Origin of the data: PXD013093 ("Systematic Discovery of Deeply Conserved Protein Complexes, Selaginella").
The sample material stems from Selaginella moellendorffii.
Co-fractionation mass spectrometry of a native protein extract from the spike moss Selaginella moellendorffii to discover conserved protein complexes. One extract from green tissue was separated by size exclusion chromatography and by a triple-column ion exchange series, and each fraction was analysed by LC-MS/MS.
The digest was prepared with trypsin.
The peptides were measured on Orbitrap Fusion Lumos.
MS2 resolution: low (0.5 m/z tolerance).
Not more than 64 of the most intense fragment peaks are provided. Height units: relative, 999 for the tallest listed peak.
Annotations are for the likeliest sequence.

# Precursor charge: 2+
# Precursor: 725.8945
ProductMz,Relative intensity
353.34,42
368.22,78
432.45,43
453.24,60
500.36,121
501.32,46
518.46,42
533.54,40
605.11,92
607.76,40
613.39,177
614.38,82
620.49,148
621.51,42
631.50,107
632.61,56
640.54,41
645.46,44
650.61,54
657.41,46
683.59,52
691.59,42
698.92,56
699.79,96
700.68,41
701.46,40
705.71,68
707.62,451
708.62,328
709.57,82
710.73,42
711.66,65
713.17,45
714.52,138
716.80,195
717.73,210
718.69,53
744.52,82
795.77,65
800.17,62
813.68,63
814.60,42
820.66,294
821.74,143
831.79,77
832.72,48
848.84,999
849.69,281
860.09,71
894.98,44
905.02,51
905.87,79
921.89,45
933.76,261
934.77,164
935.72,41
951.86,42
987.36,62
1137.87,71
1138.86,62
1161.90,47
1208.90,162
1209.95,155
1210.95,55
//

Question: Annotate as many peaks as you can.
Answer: {"y4": 432.45, "y5 +T": 533.54, "y6 +S": 620.49, "y7 +S": 707.62, "y8 +L": 820.66, "y9 +L": 933.76, "y11 +GF": 1137.87, "y12 +A": 1208.90, "y12(2+)": 605.11, "b5": 518.46, "b6 +L": 631.50, "b7 +L": 744.52, "b8 +S": 831.79, "b4-18": 353.34, "b5-18": 500.36, "b6-18": 613.39, "b8-18": 813.68, "a12": 1161.90, "b5-18 M+1": 501.32, "b6-18 M+1": 614.38, "y6 M+1": 621.51, "b6 M+1": 632.61, "b8-18 M+1": 814.60, "y8 M+1": 821.74, "b8 M+1": 832.72, "y9 M+1": 934.77, "y11 M+1": 1138.86, "y12 M+1": 1209.95}

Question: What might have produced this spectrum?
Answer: EIAGFLLSSTGLDK
Probability: 99%

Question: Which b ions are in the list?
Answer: b5, b6, b7 and b8.